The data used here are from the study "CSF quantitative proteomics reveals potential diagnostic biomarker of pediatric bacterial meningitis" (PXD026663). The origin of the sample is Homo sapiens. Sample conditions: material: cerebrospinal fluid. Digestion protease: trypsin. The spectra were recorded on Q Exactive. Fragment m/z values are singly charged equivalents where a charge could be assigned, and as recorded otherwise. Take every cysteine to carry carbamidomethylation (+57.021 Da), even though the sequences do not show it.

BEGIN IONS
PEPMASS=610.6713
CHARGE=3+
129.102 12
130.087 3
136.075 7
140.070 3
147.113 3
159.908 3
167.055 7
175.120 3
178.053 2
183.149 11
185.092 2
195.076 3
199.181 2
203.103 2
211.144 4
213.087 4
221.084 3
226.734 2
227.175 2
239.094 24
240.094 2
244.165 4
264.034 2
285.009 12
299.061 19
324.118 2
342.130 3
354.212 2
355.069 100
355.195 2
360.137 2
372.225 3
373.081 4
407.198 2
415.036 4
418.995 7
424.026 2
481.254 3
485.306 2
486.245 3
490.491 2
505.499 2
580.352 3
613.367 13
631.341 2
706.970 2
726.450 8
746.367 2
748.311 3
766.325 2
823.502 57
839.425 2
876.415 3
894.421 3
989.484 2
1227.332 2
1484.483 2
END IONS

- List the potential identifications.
  * ETEYKDKIPLLQQPK | 0.99

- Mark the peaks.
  {"823.502": "y7", "613.367": "y5", "129.102": "y1-H2O", "726.450": "y6", "136.075": "imm. Y", "244.165": "y2", "213.087": "b2-H2O", "876.415": "b7-H2O", "748.311": "b6-H2O", "372.225": "y3", "130.087": "y1-NH3", "147.113": "y1", "894.421": "b7", "342.130": "b3-H2O", "355.195": "y3-NH3", "485.306": "int(KDKI)", "360.137": "b3", "989.484": "b8-H2O", "203.103": "a2", "354.212": "y3-H2O", "766.325": "b6"}